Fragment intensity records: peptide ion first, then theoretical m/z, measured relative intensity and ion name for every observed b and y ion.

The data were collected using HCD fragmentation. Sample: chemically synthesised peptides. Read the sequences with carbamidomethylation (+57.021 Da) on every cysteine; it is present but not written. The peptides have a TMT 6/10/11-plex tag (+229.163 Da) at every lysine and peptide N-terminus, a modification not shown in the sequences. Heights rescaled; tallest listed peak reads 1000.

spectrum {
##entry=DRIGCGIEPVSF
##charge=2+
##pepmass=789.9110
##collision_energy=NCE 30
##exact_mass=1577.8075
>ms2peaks
mz:166.086, I:110, annotation:y1
mz:253.118, I:260, annotation:y2
mz:345.197, I:120, annotation:b1
mz:352.187, I:20, annotation:y3
mz:444.732, I:80, annotation:b6++
mz:449.239, I:270, annotation:y4
mz:501.274, I:150, annotation:b7++
mz:565.795, I:1000, annotation:b8++
mz:578.282, I:30, annotation:y5
mz:614.321, I:800, annotation:b9++
mz:663.856, I:850, annotation:b10++
mz:671.404, I:10, annotation:b4
mz:707.372, I:430, annotation:b11++
mz:888.456, I:30, annotation:b6
mz:1001.540, I:90, annotation:b7
mz:1130.583, I:360, annotation:b8
mz:1234.625, I:40, annotation:y11
mz:1326.704, I:50, annotation:b10
}

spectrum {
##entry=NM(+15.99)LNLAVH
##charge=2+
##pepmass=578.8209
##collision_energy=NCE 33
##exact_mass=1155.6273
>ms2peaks
mz:156.077, I:1000, annotation:y1
mz:255.145, I:220, annotation:y2
mz:326.182, I:50, annotation:y3
mz:344.213, I:20, annotation:b1
mz:439.266, I:10, annotation:y4
mz:491.249, I:40, annotation:b2
mz:553.309, I:10, annotation:y5
mz:604.333, I:30, annotation:b3
mz:718.376, I:150, annotation:b4
mz:831.460, I:140, annotation:b5
mz:902.497, I:330, annotation:b6
mz:1001.565, I:250, annotation:b7
}

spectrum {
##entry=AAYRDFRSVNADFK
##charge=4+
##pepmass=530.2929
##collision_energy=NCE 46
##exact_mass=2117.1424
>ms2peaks
mz:301.207, I:230, annotation:b1
mz:346.208, I:100, annotation:b4++
mz:355.208, I:160, annotation:y4++
mz:370.540, I:130, annotation:b7+++
mz:372.244, I:350, annotation:b2
mz:376.276, I:1000, annotation:y1
mz:403.722, I:270, annotation:b5++
mz:412.229, I:20, annotation:y5++
mz:432.573, I:30, annotation:b9+++
mz:438.245, I:10, annotation:y9+++
mz:470.588, I:40, annotation:b10+++
mz:477.256, I:70, annotation:b6++
mz:494.267, I:30, annotation:b11+++
mz:523.344, I:620, annotation:y2
mz:532.609, I:180, annotation:b12+++
mz:535.308, I:160, annotation:b3
mz:555.306, I:50, annotation:b7++
mz:638.371, I:190, annotation:y3
mz:656.864, I:90, annotation:y9++
mz:691.409, I:40, annotation:b4
mz:705.378, I:30, annotation:b10++
mz:709.408, I:90, annotation:y4
mz:798.410, I:80, annotation:b12++
mz:806.436, I:60, annotation:b5
mz:823.451, I:40, annotation:y5
}

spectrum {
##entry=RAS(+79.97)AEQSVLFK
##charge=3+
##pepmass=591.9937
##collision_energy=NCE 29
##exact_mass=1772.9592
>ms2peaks
mz:193.639, I:20, annotation:b1++
mz:229.158, I:10, annotation:b2++
mz:262.176, I:10, annotation:y2++
mz:312.657, I:110, annotation:b3++
mz:318.718, I:30, annotation:y3++
mz:348.176, I:20, annotation:b4++
mz:376.276, I:480, annotation:y1
mz:386.271, I:20, annotation:b1
mz:412.697, I:480, annotation:b5++
mz:476.726, I:620, annotation:b6++
mz:520.242, I:140, annotation:b7++
mz:523.344, I:1000, annotation:y2
mz:569.776, I:160, annotation:b8++
mz:626.318, I:290, annotation:b9++
mz:636.428, I:860, annotation:y3
mz:699.853, I:40, annotation:b10++
mz:735.497, I:200, annotation:y4
mz:822.529, I:220, annotation:y5
mz:824.386, I:30, annotation:b5
mz:950.587, I:120, annotation:y6
mz:1079.630, I:30, annotation:y7
mz:1150.667, I:30, annotation:y8
}

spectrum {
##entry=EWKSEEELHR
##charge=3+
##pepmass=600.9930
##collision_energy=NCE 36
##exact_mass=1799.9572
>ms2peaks
mz:175.119, I:1000, annotation:y1
mz:312.178, I:40, annotation:y2
mz:359.213, I:140, annotation:b1
mz:425.262, I:140, annotation:y3
mz:451.779, I:90, annotation:b3++
mz:495.295, I:50, annotation:b4++
mz:545.292, I:80, annotation:b2
mz:554.305, I:130, annotation:y4
mz:559.816, I:180, annotation:b5++
mz:624.337, I:170, annotation:b6++
mz:683.347, I:120, annotation:y5
mz:688.859, I:720, annotation:b7++
mz:721.883, I:270, annotation:y9++
mz:745.401, I:440, annotation:b8++
mz:812.390, I:50, annotation:y6
mz:813.930, I:320, annotation:b9++
mz:899.422, I:50, annotation:y7
}

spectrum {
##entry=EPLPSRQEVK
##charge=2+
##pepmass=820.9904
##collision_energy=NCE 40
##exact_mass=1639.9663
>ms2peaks
mz:359.213, I:1000, annotation:b1
mz:376.276, I:430, annotation:y1
mz:456.266, I:260, annotation:b2
mz:475.344, I:300, annotation:y2
mz:536.819, I:180, annotation:y7++
mz:569.350, I:310, annotation:b3
mz:583.822, I:120, annotation:b8++
mz:593.361, I:40, annotation:y8++
mz:604.387, I:100, annotation:y3
mz:641.888, I:810, annotation:y9++
mz:732.445, I:170, annotation:y4
mz:909.536, I:60, annotation:b6
mz:1072.631, I:310, annotation:y7
mz:1166.637, I:150, annotation:b8
mz:1282.768, I:770, annotation:y9
}

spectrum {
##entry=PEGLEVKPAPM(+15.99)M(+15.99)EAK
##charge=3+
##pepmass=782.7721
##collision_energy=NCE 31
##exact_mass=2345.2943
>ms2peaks
mz:376.276, I:140, annotation:y1
mz:435.717, I:10, annotation:y5++
mz:447.313, I:190, annotation:y2
mz:456.266, I:220, annotation:b2
mz:484.243, I:160, annotation:y6++
mz:513.287, I:50, annotation:b3
mz:568.288, I:70, annotation:y8++
mz:576.355, I:70, annotation:y3
mz:606.374, I:1000, annotation:b7++
mz:626.371, I:70, annotation:b4
mz:654.900, I:80, annotation:b8++
mz:690.419, I:830, annotation:b9++
mz:723.391, I:40, annotation:y4
mz:738.945, I:10, annotation:b10++
mz:746.917, I:30, annotation:y9++
mz:796.451, I:40, annotation:y10++
mz:812.463, I:50, annotation:b11++
mz:854.482, I:130, annotation:b6
mz:860.973, I:10, annotation:y11++
mz:946.025, I:40, annotation:y13++
mz:950.502, I:20, annotation:b13++
mz:967.479, I:90, annotation:y6
mz:986.020, I:20, annotation:b14++
mz:1135.569, I:80, annotation:y8
mz:1211.740, I:80, annotation:b7
mz:1379.830, I:50, annotation:b9
}

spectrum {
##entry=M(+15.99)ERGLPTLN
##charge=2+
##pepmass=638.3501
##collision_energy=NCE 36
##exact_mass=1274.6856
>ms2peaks
mz:133.061, I:920, annotation:y1
mz:246.145, I:630, annotation:y2
mz:347.193, I:70, annotation:y3
mz:360.189, I:110, annotation:b4++
mz:377.206, I:70, annotation:b1
mz:416.731, I:220, annotation:b5++
mz:444.245, I:1000, annotation:y4
mz:465.257, I:150, annotation:b6++
mz:506.248, I:80, annotation:b2
mz:515.781, I:700, annotation:b7++
mz:557.329, I:230, annotation:y5
mz:572.323, I:480, annotation:b8++
mz:662.349, I:40, annotation:b3
mz:770.452, I:380, annotation:y7
mz:832.455, I:210, annotation:b5
mz:899.495, I:510, annotation:y8
mz:1030.555, I:190, annotation:b7
}